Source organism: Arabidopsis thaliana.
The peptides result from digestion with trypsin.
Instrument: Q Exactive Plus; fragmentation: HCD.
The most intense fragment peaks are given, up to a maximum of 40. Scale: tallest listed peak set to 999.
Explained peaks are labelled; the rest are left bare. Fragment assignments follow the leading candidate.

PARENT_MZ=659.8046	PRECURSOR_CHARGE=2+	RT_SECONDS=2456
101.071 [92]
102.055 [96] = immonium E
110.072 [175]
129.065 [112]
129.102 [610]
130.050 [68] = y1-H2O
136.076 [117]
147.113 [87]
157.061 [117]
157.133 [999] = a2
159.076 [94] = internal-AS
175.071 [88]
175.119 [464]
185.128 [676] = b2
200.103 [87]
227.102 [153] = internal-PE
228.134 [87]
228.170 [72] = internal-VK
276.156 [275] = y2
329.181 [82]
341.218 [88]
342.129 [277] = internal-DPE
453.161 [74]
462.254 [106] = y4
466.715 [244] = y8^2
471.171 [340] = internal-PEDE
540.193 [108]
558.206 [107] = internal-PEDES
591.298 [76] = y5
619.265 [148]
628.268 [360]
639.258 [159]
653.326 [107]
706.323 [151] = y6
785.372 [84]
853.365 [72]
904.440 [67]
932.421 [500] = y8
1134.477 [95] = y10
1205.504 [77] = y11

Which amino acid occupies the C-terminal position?
It is glutamate (E).

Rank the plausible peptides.
IASDPEDESVKE
Confidence: 99%

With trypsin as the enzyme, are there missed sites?
The chain stayed uncut after K11, which makes 1.

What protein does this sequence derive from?
Endoplasmin homolog (HSP90-7, Q9STX5), residues 724 to 735 (shared; other genes: 3).

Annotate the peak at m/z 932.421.
The ion at m/z 932.421 is y8, corresponding to the last 8 residues (PEDESVKE), charge 1+.